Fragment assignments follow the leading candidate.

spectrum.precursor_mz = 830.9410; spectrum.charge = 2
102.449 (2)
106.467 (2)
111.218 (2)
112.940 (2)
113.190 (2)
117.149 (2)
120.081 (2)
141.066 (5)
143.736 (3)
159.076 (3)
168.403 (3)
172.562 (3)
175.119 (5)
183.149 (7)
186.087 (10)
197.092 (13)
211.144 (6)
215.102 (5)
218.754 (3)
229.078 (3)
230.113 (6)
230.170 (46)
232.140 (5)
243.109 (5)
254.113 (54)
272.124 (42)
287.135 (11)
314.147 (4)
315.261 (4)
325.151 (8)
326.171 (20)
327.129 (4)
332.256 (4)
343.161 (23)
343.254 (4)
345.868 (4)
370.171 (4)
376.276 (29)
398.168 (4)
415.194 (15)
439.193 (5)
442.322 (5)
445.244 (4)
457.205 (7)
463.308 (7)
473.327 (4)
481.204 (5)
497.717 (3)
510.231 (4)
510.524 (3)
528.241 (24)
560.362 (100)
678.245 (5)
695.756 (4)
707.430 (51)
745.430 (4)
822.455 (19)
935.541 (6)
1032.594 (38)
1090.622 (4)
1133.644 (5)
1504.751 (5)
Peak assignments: 560.362: y3, 254.113: b3-H2O, 707.430: y4, 230.170: cleaved tag, 272.124: b3, 1032.594: y7, 376.276: y1, 528.241: b6, 343.161: b4, 326.171: internal PLD, 822.455: y5, 197.092: b2-H2O, 287.135: internal NAT, 186.087: internal AN, 325.151: b4-H2O, 183.149: internal PL-CO, 463.308: y2, 457.205: b5, 211.144: internal PL, 230.113: internal TGA, 935.541: y6, 215.102: b2, 243.109: internal GAN, 1133.644: y8, 439.193: b5-H2O, 141.066: internal TG-H2O, 510.231: b6-H2O, 314.147: internal GANA, 159.076: internal TG, 120.081: immonium F
Assignment: (+42.01)-ATGANATPLDFPSK(+229.16) (prob. 99%)
PTMs: acetylation on the N-terminus and a TMT 6/10/11-plex tag on K14
Intensity explained: 82%
Cleavages seen: 12 of 13
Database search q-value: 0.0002
Source protein: Splicing factor 1 (SF1, A0A8C0Z4M0)
Measured neutral mass: 1659.867 Da
Stretches of unproven order: A1-T2

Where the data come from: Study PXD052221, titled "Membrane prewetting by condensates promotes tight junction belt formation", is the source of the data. Sample from Canis lupus familiaris. Experimental condition: strain: MDCK-II. The enzyme used for digestion was trypsin. Data acquired on Orbitrap Fusion Lumos.